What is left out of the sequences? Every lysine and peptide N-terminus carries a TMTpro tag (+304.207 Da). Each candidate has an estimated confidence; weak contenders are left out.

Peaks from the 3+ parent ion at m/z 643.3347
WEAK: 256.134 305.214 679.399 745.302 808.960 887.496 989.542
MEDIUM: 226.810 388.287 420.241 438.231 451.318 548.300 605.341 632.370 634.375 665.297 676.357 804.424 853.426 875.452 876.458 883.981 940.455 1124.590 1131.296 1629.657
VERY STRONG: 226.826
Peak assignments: 605.341: y5+, 853.426: y7+ +TM(ox), 940.455: y8+ +S, 1124.590: y10+ +AI, 420.241: b1+ +D, 548.300: b2+ +Q, 676.357: b3+ +Q, 804.424: b4+ +Q, 875.452: b5+ +A, 876.458: y8-CH4SO+, 989.542: y9-CH4SO+, 305.214: tag ion
Rank 1: DQQQAISTM(ox)PGIYR
Confidence in the match: secure, 99%
Molecular formula: C76[13C]7H135N21[15N]2O27S; Calculated monoisotopic mass: 1926.9794 Da; Error: +1.5 ppm; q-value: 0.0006; From protein: Delta-aminolevulinic acid dehydratase (hemB, Q6MHU2); Protein's organism: Bdellovibrio bacteriovorus

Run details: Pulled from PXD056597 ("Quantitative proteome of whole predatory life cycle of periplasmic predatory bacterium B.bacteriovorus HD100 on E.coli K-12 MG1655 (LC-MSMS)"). The sample was prepared from Bdellovibrio bacteriovorus HD100. Sample details: strain: HD100 and K-12 MG1655; material: cell pellet; genotype: wild type; medium: Ca/HEPES buffer. Protease for the digest: trypsin. Instrument = Orbitrap Fusion Lumos.